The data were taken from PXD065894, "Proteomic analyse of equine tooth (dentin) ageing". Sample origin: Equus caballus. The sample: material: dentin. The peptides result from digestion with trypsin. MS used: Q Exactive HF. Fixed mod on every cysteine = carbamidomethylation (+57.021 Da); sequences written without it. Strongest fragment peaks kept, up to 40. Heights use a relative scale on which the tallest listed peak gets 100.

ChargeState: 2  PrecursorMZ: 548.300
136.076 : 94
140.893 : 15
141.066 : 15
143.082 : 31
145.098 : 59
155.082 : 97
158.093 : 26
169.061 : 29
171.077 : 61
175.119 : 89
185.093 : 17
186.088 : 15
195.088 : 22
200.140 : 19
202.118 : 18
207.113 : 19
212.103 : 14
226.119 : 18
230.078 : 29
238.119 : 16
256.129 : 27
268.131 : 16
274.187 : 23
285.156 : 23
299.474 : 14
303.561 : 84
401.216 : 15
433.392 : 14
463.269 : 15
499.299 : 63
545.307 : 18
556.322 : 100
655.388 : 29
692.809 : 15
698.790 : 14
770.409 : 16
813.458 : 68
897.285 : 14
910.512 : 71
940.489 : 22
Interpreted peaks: a2 (158.093); b2-NH3 (169.061); y1 (175.119); b2 (186.088); GPA internal (226.119); PGT-H2O internal (238.119); PGT internal (256.129); y2 (274.187); y5 (499.299); y6 (556.322); y7 (655.388); y9 (813.458); y10 (910.512)
Matches: {"GQPGTVGPAGVR": "99%"}
Intensity explained: 42%
Bonds covered: 7 of 11
Termini: one end was not made by the enzyme
Residues whose order the peaks leave open: G1-Q2, G4-T5, P8-G10